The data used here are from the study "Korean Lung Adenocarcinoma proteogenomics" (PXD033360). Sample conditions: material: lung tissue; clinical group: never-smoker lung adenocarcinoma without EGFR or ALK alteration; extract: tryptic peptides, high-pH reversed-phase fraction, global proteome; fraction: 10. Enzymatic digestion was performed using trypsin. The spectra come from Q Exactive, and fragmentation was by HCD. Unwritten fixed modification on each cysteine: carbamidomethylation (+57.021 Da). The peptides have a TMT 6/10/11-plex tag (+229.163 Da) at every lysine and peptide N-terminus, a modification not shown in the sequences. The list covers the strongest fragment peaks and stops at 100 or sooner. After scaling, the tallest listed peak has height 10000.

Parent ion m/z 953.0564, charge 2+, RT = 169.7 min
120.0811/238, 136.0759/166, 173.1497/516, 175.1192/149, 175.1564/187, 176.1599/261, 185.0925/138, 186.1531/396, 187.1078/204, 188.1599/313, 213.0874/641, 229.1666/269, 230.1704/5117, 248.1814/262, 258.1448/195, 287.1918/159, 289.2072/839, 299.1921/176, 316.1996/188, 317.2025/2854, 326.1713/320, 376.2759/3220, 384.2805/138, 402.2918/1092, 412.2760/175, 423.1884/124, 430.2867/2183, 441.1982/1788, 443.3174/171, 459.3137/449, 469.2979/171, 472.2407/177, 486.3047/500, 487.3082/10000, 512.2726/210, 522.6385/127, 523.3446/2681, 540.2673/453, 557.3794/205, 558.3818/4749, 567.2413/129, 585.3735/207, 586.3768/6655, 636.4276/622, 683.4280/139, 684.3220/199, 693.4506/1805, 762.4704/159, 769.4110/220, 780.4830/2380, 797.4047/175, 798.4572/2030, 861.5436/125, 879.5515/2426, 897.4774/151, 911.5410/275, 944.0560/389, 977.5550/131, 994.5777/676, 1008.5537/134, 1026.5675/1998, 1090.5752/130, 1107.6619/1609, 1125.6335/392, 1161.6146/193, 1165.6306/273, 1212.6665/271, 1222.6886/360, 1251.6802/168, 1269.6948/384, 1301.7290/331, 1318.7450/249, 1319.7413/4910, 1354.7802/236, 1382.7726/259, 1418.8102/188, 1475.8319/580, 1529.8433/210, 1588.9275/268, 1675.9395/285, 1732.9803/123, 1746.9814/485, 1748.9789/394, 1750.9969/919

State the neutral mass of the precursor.
The m/z less the proton mass (1.00728), all multiplied by 2, is 1904.098 Da.

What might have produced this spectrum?
1. SLGVPDLDVSGLFK (99%)

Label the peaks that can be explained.
immonium F 120.0811
int. PD-CO 185.0925
int. VS 187.1078
int. PD 213.0874
tag ion 230.1704
int. SGL 258.1448
a1 289.2072
b1 317.2025
int. PDL 326.1713
y1 376.2759
a2 402.2918
b2-H2O 412.2760
b2 430.2867
int. PDLD 441.1982
a3 459.3137
b3-H2O 469.2979
b3 487.3082
y2 523.3446
int. PDLDV 540.2673
a4 558.3818
b4 586.3768
y3 636.4276
b5 683.4280
y4 693.4506
y5-H2O 762.4704
y5 780.4830
b6 798.4572
y6-H2O 861.5436
y6 879.5515
b7 911.5410
p-H2O 2+ 944.0560
y7-NH3 977.5550
y7 994.5777
b8-H2O 1008.5537
b8 1026.5675
y8 1107.6619
b9 1125.6335
b10 1212.6665
y9 1222.6886
b11-H2O 1251.6802
b11 1269.6948
y10-H2O 1301.7290
y10 1319.7413
a12 1354.7802
b12 1382.7726
y11 1418.8102
y12 1475.8319
b13 1529.8433
y13 1588.9275

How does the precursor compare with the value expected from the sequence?
The mass error is -2.2 ppm, as the calculated m/z is 953.0585.

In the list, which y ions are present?
y1, y2, y3, y4, y5, y6, y7, y8, y9, y10, y11, y12 and y13.